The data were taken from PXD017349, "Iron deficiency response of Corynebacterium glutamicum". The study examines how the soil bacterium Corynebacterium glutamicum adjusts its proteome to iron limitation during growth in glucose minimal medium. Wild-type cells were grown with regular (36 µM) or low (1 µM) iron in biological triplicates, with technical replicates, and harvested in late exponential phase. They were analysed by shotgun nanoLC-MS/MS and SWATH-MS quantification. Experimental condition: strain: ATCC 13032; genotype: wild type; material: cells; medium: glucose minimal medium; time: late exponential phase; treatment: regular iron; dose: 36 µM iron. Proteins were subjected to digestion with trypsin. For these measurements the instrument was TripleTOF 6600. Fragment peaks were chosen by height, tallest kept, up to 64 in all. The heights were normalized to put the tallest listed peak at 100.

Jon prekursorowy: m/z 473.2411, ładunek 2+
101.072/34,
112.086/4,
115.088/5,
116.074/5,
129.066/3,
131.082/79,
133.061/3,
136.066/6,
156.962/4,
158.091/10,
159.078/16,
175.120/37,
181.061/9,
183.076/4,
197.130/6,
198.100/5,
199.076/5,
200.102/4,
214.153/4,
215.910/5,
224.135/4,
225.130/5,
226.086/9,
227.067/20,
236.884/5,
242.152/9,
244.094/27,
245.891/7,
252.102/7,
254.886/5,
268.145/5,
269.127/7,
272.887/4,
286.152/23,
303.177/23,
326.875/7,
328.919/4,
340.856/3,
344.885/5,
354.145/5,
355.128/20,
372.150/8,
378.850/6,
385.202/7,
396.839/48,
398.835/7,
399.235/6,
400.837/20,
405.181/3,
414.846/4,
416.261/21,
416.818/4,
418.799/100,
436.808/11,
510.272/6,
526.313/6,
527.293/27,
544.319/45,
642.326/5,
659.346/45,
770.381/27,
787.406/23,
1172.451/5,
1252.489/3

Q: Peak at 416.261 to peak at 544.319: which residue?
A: The two peaks differ by 128.058; this matches glutamine (Q), residue mass 128.059.

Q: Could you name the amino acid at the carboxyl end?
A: R = arginine.

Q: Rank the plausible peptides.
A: SAQDQLQR
Posterior probability: 99%

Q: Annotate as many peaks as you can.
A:
- imm Q, 101.072
- imm R-NH3, 112.086
- a(2), 131.082
- y(1)-NH3, 158.091
- b(2), 159.078
- y(1), 175.120
- AQ internal, 200.102
- QD internal, 244.094
- b(3)-H2O, 269.127
- y(2)-NH3, 286.152
- y(2), 303.177
- QDQ internal, 372.150
- y(6)-H2O^2, 385.202
- y(3)-NH3, 399.235
- y(3), 416.261
- y(4)-H2O, 526.313
- y(4)-NH3, 527.293
- y(4), 544.319
- y(5)-NH3, 642.326
- y(5), 659.346
- y(6)-NH3, 770.381
- y(6), 787.406

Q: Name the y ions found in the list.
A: y1, y2, y3, y4, y5 and y6.